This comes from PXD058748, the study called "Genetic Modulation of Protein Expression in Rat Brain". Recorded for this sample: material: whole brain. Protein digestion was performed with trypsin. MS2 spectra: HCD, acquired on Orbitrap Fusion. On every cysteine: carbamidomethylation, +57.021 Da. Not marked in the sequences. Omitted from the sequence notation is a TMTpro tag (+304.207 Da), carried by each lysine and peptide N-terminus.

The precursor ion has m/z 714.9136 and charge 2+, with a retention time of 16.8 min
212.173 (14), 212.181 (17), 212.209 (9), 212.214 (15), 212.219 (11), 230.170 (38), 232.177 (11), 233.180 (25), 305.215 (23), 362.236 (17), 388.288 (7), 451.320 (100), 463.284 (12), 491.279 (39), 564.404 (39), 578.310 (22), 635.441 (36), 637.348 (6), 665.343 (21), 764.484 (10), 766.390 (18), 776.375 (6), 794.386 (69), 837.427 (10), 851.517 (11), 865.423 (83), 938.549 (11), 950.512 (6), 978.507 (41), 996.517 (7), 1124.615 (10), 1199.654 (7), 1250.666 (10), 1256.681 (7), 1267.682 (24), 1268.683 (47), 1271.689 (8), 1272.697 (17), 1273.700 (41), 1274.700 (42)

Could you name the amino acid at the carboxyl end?
That is lysine (K).

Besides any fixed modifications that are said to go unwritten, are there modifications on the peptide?
None.

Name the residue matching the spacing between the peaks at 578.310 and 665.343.
Observed 87.033, residue mass 87.032, matched to serine (S).

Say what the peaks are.
m/z 451.320: y1
m/z 564.404: y2
m/z 635.441: y3
m/z 764.484: y4
m/z 851.517: y5
m/z 938.549: y6
m/z 362.236: b1
m/z 491.279: b2
m/z 578.310: b3
m/z 665.343: b4
m/z 794.386: b5
m/z 865.423: b6
m/z 978.507: b7
m/z 776.375: b5-H2O
m/z 463.284: a2
m/z 637.348: a4
m/z 766.390: a5
m/z 837.427: a6
m/z 950.512: a7
m/z 305.215: cleaved tag

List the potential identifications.
GESSEALK
Estimated probability: 99%
Alternative assignments: none

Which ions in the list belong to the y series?
y1, y2, y3, y4, y5 and y6.

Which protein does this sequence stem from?
Microtubule-associated protein 1A (Map1a, P34926), residues 382 to 389 (shared; other genes: 2).

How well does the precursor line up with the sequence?
A theoretical m/z of 714.9131 puts the error at +0.7 ppm.

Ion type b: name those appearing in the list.
b1, b2, b3, b4, b5, b6 and b7.